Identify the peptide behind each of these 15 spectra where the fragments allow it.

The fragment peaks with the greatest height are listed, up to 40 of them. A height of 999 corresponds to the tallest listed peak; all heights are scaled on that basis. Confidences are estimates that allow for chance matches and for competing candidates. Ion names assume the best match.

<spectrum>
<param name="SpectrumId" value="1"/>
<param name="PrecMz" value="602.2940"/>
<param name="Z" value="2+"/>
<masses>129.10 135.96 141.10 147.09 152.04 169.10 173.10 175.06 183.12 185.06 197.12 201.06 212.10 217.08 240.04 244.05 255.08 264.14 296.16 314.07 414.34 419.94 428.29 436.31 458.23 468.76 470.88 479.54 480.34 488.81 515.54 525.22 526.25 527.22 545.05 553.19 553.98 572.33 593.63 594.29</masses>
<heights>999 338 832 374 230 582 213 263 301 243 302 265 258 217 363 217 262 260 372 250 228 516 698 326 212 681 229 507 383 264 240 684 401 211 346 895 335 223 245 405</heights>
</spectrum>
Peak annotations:
y1 +K 147.09
y4 +PPS 428.29
y5 +P 525.22
y8^2 +PFS(ph) 468.76
b2 +VP 197.12
y1-18 129.10
y2-17 217.08
y3-17 314.07
y6-98 594.29
a2 169.10
a3 240.04
prec-98^2 553.19
Interpretation: VPAPFS(ph)PPPSK (0.99)
Elemental formula: C54H83N12O17P | Organism: Mus musculus | Precursor neutral mass: 1202.573 Da

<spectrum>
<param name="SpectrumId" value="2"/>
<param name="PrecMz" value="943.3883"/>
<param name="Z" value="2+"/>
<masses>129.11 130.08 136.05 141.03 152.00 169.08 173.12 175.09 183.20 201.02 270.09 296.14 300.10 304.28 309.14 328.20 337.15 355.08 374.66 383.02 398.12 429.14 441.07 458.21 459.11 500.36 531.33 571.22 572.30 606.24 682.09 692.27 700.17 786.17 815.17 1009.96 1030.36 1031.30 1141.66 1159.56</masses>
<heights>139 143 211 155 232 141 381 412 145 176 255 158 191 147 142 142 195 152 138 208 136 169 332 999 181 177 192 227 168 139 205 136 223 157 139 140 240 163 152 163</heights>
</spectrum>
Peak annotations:
y1 +R 175.09
y2 +E 304.28
y4 +PG 458.21
y5 +L 571.22
y6 +E 700.17
y7 +D 815.17
y9 +NT 1030.36
y10 +E 1159.56
b2 +SI 201.02
y4-17 441.07
b2-18 183.20
b3-98 270.09
a2 173.12
y4 iso1 459.11
y9 iso1 1031.30
Interpretation: SIS(ph)ETEENTDELPGER (0.55); alternatively SISET(ph)EENTDELPGER (0.30); alternatively S(ph)ISETEENTDELPGER (0.15)
Organism: Mus musculus | Precursor neutral mass: 1884.762 Da

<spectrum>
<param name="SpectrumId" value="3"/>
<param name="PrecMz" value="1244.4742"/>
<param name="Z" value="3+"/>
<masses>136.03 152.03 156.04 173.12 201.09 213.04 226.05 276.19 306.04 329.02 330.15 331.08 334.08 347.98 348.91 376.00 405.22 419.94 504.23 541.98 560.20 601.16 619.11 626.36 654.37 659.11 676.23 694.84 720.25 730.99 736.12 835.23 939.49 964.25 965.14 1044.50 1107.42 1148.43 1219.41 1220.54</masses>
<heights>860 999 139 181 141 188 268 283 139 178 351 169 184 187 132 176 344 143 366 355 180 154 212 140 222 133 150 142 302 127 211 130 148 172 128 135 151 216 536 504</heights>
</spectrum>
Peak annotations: -
Interpretation: no confident match
Precursor neutral mass: 3730.401 Da

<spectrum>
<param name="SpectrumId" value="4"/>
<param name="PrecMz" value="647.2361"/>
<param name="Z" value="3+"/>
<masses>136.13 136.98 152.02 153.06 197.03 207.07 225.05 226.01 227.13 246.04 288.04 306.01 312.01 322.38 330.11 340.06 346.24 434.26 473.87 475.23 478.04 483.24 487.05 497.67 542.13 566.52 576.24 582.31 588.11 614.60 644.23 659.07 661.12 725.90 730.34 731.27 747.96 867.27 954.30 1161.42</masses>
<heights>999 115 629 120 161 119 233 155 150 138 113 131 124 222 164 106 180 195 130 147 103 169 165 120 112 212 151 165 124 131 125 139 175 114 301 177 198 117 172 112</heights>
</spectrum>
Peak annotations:
y3 +GNR 346.24
y4 +E 475.23
y5 +W 661.12
y7^2 +HS(ph) 483.24
b2 +HS 225.05
y6-98 730.34
y7-98 867.27
y7-98^2 434.26
y8-98^2 478.04
y12-98^2 725.90
b2-18 207.07
a2 or b3^2 197.03
b5 or y5-17 644.23
prec-98^3 614.60
y6-98 iso1 731.27
Interpretation: HSS(ph)HDMLSHS(ph)WEGNR (0.75); alternatively HS(ph)SHDMLSHS(ph)WEGNR (0.20)
Organism: Mus musculus | Precursor neutral mass: 1938.686 Da

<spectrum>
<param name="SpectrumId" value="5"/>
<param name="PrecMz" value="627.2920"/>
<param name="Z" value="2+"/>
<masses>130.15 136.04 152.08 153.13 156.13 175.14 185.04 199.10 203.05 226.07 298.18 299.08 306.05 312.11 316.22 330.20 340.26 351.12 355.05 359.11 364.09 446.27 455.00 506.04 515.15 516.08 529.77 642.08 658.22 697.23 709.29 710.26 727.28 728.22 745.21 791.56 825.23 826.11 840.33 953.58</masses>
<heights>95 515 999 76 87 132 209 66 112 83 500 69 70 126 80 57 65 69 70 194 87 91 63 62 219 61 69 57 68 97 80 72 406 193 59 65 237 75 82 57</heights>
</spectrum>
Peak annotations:
y3 +PSR 359.11
y4 +S 446.27
y7 +PDS(ph) 825.23
b2 +TT 203.05
b3 +L 316.22
y5-98 515.15
y7-98 727.28
y7-98^2 364.09
y8-98 840.33
y9-98 953.58
b2-18 185.04
b3-18 298.18
y1 or a2 175.14
y5-98 iso1 516.08
y7 iso1 826.11
Interpretation: TTLLPDS(ph)SPSR (0.50); alternatively TTLLPDSS(ph)PSR (0.50)
Organism: Mus musculus | Precursor neutral mass: 1252.569 Da

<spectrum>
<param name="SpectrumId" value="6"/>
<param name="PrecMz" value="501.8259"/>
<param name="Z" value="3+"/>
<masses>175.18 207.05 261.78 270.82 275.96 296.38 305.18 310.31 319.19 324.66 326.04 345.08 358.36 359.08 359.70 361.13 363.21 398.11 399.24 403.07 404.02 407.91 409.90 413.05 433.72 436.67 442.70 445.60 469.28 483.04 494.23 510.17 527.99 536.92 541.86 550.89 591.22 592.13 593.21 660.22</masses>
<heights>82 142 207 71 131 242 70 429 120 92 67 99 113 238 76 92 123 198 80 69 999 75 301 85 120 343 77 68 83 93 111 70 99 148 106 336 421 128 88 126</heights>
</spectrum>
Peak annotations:
y1 +R 175.18
y2 +T 275.96
y3 +S 363.21
y4 +M 494.23
y5 +P 591.22
y5^2 296.38
y3-18 345.08
y6-98 660.22
b2-98 207.05
b5-98^2 324.66
b6-98^2 407.91
prec-98^3 469.28
y5 iso1 592.13
Interpretation: HS(ph)HS(ph)HS(ph)PMSTR (0.99)
Elemental formula: C50H81N20O26P3S | Organism: Mus musculus | Precursor neutral mass: 1502.456 Da

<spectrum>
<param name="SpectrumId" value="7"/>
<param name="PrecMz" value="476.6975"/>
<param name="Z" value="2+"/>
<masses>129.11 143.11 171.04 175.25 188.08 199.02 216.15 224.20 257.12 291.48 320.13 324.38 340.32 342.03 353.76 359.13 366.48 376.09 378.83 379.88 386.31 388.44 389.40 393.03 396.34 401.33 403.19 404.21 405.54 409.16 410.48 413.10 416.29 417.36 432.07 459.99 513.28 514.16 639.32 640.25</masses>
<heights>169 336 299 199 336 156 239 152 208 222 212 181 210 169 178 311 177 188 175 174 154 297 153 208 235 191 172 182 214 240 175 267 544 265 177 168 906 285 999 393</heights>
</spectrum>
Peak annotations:
y1 +R 175.25
y3 +PS 359.13
y4 +G 416.29
y5 +P 513.28
b2 +NT 216.15
y7-98 639.32
b2-17 199.02
a2 188.08
y5 iso1 514.16
y7-98 iso1 640.25
Interpretation: NTGS(ph)PGPSR (0.98)
Elemental formula: C34H58N13O17P | Organism: Mus musculus | Precursor neutral mass: 951.380 Da

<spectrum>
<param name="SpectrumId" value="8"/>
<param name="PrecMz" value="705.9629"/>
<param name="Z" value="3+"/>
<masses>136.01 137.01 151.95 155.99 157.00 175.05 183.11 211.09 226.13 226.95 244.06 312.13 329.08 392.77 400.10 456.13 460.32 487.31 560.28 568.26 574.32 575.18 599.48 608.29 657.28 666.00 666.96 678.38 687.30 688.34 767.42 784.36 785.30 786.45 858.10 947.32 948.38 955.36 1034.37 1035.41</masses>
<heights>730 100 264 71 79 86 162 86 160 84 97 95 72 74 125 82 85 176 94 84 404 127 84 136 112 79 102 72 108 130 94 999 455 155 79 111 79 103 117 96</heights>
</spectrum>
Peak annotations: -
Interpretation: unknown
Precursor neutral mass: 2114.867 Da

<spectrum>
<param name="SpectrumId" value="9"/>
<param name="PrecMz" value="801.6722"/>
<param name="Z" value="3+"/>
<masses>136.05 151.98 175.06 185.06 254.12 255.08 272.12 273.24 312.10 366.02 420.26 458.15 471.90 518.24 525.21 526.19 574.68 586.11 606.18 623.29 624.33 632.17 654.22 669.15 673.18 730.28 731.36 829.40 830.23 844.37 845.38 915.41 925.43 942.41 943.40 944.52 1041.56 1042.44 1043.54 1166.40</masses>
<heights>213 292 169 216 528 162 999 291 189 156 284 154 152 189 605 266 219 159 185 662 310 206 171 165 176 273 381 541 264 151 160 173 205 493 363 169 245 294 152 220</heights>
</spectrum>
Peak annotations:
y1 +R 175.06
y2 +P 272.12
y4 +SS(ph) 526.19
y5 +P 623.29
y5^2 312.10
b2 +RP 254.12
b4 +PS(ph) 518.24
b6 +PD 730.28
b7 +V 829.40
b8 +I 942.41
b8^2 471.90
b9 +V 1041.56
y5-98 525.21
y5-17 606.18
b4-98 420.26
b8-98 844.37
b8-17 925.43
b6^2 or b7-98^2 366.02
y12^2 or b7-98 731.36
y5 iso1 624.33
b7 iso1 830.23
Interpretation: RPPS(ph)PDVIVLS(ph)DSEQPSS(ph)PR (0.50); alternatively RPPS(ph)PDVIVLSDS(ph)EQPSS(ph)PR (0.45)
Organism: Mus musculus | Precursor neutral mass: 2401.995 Da

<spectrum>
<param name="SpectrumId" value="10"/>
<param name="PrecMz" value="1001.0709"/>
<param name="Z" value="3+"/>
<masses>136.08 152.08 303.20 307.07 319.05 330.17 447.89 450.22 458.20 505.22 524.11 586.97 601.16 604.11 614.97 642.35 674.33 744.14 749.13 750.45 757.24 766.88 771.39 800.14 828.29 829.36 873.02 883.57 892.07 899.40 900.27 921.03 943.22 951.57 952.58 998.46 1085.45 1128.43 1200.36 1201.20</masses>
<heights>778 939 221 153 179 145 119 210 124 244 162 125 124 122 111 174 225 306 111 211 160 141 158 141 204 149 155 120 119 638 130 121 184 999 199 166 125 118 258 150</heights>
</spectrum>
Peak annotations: -
Interpretation: no confident match
Precursor neutral mass: 3000.191 Da

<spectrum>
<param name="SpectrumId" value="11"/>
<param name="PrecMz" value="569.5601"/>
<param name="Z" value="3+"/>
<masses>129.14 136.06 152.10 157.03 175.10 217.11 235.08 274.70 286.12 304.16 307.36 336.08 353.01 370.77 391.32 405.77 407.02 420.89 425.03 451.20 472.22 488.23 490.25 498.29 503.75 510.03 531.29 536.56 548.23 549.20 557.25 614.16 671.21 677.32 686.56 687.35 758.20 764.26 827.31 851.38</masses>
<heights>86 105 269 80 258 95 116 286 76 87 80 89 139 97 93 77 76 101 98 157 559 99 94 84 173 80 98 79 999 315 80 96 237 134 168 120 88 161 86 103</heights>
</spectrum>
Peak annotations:
y1 +R 175.10
y2 +E 304.16
y3 +F 451.20
y4 +P 548.23
y4^2 274.70
y5 +E 677.32
y6 +S 764.26
y7 +S 851.38
y9^2 +GS 498.29
b4 488.23
b9^2 472.22
b5-98 557.25
b6-98 614.16
b7-98 671.21
b7-98^2 336.08
b11-98^2 or y4-17 531.29
y4 iso1 549.20
Interpretation: ERSDS(ph)GGSSSEPFER (0.75); alternatively ERS(ph)DSGGSSSEPFER (0.15); alternatively ERSDSGGS(ph)SSEPFER (0.05)
Organism: Mus musculus | Precursor neutral mass: 1705.658 Da

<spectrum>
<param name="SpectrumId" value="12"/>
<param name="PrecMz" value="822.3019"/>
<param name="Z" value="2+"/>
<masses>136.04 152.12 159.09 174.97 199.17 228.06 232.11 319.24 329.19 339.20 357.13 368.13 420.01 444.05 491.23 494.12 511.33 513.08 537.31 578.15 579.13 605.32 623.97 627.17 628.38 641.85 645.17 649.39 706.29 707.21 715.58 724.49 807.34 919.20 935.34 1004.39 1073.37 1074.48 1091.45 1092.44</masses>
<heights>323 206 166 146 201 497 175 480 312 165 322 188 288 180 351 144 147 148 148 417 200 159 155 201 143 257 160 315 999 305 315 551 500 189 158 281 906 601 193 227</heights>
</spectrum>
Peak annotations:
y1 +R 174.97
y2 +G 232.11
y3 +S 319.24
y4 +T 420.01
y5 +A 491.23
y6 +S 578.15
y7 +A 649.39
y8 +G 706.29
y9 +T 807.34
y10 +Q 935.34
b2 +TG 159.09
y11-98 1004.39
y12-98 1091.45
b3-98 228.06
b4-98 357.13
b5-98 444.05
y6 iso1 579.13
y8 iso1 707.21
Interpretation: TGS(ph)ESS(ph)QTGASATSGR (0.50); alternatively TGSES(ph)S(ph)QTGASATSGR (0.30); alternatively TGS(ph)ES(ph)SQTGASATSGR (0.10); alternatively T(ph)GSESS(ph)QTGASATSGR (0.05)
Organism: Mus musculus | Precursor neutral mass: 1642.589 Da

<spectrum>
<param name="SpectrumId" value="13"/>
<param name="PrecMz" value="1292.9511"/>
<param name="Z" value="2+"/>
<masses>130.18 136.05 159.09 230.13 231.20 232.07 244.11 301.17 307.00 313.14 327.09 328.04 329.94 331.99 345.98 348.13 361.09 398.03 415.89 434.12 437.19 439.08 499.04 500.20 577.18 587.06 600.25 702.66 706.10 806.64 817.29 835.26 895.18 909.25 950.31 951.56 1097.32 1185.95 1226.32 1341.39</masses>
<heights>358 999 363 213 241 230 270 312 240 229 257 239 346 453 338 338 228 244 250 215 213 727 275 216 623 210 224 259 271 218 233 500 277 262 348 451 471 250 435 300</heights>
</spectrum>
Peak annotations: -
Interpretation: none found
Precursor neutral mass: 2583.888 Da

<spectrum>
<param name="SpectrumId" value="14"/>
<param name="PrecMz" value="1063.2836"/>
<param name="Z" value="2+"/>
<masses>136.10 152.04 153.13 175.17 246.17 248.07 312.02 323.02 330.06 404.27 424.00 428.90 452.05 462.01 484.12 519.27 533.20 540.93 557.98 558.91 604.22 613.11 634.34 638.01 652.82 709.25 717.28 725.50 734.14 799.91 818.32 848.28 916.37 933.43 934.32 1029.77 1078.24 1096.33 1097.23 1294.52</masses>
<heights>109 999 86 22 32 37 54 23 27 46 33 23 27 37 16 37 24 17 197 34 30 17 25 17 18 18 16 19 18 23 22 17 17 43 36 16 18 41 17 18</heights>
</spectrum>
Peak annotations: -
Interpretation: none found
Precursor neutral mass: 2124.553 Da

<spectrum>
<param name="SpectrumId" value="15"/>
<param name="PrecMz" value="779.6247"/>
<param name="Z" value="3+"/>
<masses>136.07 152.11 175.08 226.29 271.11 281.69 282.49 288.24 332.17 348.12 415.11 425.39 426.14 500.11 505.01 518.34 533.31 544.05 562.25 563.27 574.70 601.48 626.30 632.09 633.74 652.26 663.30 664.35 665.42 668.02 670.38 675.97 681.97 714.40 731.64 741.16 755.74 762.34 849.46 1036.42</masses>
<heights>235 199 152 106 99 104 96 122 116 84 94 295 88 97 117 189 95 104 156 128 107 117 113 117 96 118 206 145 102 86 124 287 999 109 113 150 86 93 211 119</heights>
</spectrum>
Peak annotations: -
Interpretation: no reliable match
Precursor neutral mass: 2335.852 Da

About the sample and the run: Sample origin: Mus musculus. Spectrometer: Orbitrap Fusion Lumos. Fragment m/z values are accurate only to about 0.5.